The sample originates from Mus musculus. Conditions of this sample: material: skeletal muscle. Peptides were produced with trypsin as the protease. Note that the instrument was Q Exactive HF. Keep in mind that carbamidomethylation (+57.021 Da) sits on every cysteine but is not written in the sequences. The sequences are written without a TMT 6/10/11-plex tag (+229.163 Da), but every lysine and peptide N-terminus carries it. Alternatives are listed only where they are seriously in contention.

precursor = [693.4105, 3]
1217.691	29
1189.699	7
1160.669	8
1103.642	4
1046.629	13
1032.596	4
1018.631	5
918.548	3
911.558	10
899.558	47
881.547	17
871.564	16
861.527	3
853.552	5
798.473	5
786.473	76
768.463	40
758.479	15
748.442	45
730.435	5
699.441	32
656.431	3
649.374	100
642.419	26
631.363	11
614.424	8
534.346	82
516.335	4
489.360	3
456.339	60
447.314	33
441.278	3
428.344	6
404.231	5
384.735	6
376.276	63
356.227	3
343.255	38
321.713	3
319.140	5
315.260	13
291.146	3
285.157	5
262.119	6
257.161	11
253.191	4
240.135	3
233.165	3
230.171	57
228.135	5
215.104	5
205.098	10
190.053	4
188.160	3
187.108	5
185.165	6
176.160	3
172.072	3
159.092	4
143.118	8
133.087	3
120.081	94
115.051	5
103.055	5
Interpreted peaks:
ion	m/z
internal GG	115.051
immonium F	120.081
immonium W	159.092
internal GGG	172.072
internal VD-CO	187.108
internal FG	205.098
internal VD	215.104
internal GGL	228.135
tag ion	230.171
internal FGG	262.119
internal GGGL	285.157
a1+	315.260
internal FGGG	319.140
b1+	343.255
y1+	376.276
a2+	428.344
y2+	447.314
b2+	456.339
y3-H2O+	516.335
y3+	534.346
a3+	614.424
y4-H2O+	631.363
b3+	642.419
y4+	649.374
b4+	699.441
y5-H2O+	730.435
y5+	748.442
a5+	758.479
b5-H2O+	768.463
b5+	786.473
y6+	861.527
a6+	871.564
b6-H2O+	881.547
b6+	899.558
y7+	918.548
a7+	1018.631
y9+	1032.596
b7+	1046.629
b8+	1103.642
b9+	1160.669
a10+	1189.699
b10+	1217.691
Candidate sequences:
  LLWGSLFGGGLVDSAK: 0.99
PTMs: only the fixed ones
Chemical formula: C92[13C]8H158N20[15N]2O25
Calculated mass: 2077.1978 Da
Precursor error: +5.7 ppm
Source protein: Ryanodine receptor 1 (Ryr1, E9PZQ0)
Position in protein: 4354-4369
Taxon: Mus musculus
Neutral mass: 2077.210 Da